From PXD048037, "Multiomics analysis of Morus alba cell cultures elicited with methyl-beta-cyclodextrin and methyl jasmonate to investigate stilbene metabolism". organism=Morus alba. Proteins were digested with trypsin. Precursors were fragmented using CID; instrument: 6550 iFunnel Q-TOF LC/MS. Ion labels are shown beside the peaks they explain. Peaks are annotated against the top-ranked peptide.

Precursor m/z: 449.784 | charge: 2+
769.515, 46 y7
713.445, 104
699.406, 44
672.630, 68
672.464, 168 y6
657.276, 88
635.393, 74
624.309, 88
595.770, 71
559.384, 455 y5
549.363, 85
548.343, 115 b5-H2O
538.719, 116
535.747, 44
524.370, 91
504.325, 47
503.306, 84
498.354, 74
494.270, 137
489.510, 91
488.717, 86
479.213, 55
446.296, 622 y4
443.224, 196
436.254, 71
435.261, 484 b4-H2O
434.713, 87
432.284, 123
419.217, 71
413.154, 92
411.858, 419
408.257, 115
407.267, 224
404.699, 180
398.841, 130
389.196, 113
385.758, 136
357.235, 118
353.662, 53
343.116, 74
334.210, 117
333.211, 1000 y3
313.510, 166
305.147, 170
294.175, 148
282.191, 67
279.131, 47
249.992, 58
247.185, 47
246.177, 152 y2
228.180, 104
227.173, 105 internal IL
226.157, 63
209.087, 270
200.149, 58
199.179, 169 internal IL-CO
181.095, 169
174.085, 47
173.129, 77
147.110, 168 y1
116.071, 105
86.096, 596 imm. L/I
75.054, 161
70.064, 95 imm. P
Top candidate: EPILLSVK, 99%
Modified residues: none
Molecular formula: C42H75N9O12
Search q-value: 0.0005
Protein match: Histone deacetylase HDT1 (L484_003291, W9R3F0)
Neutral mass: 897.553 Da
Residues whose order the peaks leave open: none